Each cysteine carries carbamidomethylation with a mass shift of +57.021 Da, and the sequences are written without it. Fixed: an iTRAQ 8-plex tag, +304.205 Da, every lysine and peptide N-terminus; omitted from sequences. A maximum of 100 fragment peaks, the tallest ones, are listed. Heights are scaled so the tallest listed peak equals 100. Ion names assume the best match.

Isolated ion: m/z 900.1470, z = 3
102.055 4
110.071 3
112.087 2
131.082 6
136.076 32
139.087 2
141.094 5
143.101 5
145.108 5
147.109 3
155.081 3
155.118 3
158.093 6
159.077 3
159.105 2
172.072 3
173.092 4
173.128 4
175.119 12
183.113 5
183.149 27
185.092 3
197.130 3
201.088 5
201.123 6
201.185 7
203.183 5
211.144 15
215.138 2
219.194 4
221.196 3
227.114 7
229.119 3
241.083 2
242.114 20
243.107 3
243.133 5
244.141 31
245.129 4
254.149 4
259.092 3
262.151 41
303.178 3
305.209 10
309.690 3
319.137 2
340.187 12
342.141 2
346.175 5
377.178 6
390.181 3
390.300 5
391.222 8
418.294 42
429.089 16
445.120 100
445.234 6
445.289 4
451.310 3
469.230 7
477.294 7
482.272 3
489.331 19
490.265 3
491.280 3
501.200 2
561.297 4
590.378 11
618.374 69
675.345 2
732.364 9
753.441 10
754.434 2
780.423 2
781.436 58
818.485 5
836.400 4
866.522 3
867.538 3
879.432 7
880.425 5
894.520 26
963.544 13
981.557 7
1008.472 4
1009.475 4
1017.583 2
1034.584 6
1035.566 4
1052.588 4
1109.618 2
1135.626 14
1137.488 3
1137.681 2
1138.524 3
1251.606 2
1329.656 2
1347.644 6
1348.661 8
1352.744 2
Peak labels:
175.119,y1
262.151,y2
377.178,y3
490.265,y4
561.297,y5
675.345,y6
732.364,y7
879.432,y8
1008.472,y9
1347.644,y12
418.294,b1
489.331,b2
618.374,b3
781.436,b4
894.520,b5
981.557,b6
1052.588,b7
158.093,y1-NH3
244.141,y2-H2O
245.129,y2-NH3
1329.656,y12-H2O
963.544,b6-H2O
1034.584,b7-H2O
1135.626,b8-H2O
390.300,a1
590.378,a3
753.441,a4
866.522,a5
131.082,SA-CO internal
155.081,AT-H2O internal
159.077,SA internal
172.072,GN internal
173.092,AT internal
173.128,LS-CO internal
183.113,LS-H2O internal
183.149,PL-CO internal
197.130,VP internal
201.088,AE internal
201.123,LS internal
211.144,PL internal
215.138,LE-CO internal
229.119,ID internal
241.083,EE-H2O internal
243.107,GNA internal
243.133,LE internal
259.092,EE internal
319.137,FGN internal
340.187,PLE internal
390.181,FGNA internal
469.230,PLEE internal
102.055,imm(E)
112.087,imm(R-NH3)
136.076,imm(Y)
305.209,intact tag
754.434,a4 M+1
867.538,a5 M+1
880.425,y8 M+1
1009.475,y9 M+1
1348.661,y12 M+1
Top hit: IAEYLSATVVPLEEFGNAIDSR - 0.99
Calculated mass: 2697.4168 Da | Error: +0.9 ppm | Explained intensity: 69% | Bond coverage: 17 of 21 | Protein match: MDM2 binding protein (Mtbp, A0A8I5Y8Y0) | Residues: 215-236 | Measured neutral mass: 2697.419 Da

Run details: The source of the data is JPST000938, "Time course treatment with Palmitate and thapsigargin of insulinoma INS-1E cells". The material is from Rattus rattus. Conditions of this sample: material: INS-1E insulinoma cells; strain: INS-1E. The proteins were cleaved with trypsin. Mass spectrometer LTQ Orbitrap Velos, fragmentation HCD.